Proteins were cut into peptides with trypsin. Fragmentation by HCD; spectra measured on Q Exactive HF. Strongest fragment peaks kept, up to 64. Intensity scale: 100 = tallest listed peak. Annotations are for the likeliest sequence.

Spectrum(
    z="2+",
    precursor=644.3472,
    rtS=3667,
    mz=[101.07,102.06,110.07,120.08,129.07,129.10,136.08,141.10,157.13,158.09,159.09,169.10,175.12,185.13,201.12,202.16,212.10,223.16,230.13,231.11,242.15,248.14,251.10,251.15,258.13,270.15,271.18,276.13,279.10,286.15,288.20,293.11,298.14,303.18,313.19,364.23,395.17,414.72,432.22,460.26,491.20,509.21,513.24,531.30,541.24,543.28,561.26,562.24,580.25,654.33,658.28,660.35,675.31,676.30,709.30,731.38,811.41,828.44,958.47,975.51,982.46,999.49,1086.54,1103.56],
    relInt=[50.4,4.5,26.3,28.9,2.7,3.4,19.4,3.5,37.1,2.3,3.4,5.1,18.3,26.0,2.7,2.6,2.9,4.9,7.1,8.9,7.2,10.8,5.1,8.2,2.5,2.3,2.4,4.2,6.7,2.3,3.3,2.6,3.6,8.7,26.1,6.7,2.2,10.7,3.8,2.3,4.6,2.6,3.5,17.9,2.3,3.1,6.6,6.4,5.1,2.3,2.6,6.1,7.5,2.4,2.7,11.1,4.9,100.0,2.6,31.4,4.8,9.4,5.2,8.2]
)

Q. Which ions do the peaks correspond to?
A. [(175.12, "y1"), (288.20, "y2"), (531.30, "y4"), (660.35, "y5"), (731.38, "y6"), (828.44, "y7"), (414.72, "y7^2"), (975.51, "y8"), (1103.56, "y9"), (185.13, "b2"), (313.19, "b3"), (460.26, "b4"), (158.09, "y1-NH3"), (271.18, "y2-NH3"), (811.41, "y7-NH3"), (958.47, "y8-NH3"), (1086.54, "y9-NH3"), (543.28, "y9-H2O^2"), (157.13, "a2"), (141.10, "internal-PA-CO"), (169.10, "internal-PA"), (242.15, "internal-LQ"), (248.14, "internal-QF-CO"), (276.13, "internal-QF"), (298.14, "internal-PAE"), (541.24, "internal-PAEGW"), (654.33, "internal-PAEGWL"), (101.07, "imm(Q)"), (102.06, "imm(E)"), (120.08, "imm(F)"), (159.09, "imm(W)")]

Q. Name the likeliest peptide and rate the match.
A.
- ALQFPAEGWLR - 99%

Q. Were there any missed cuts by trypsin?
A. Zero.

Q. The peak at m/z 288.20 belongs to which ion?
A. Assignment for m/z 288.20: y2, i.e. the last 2 residues (LR), charge 1+.

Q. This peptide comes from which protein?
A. Serine/threonine-protein phosphatase Pgam5, mitochondrial (Pgam5, O46084), residues 232 to 242.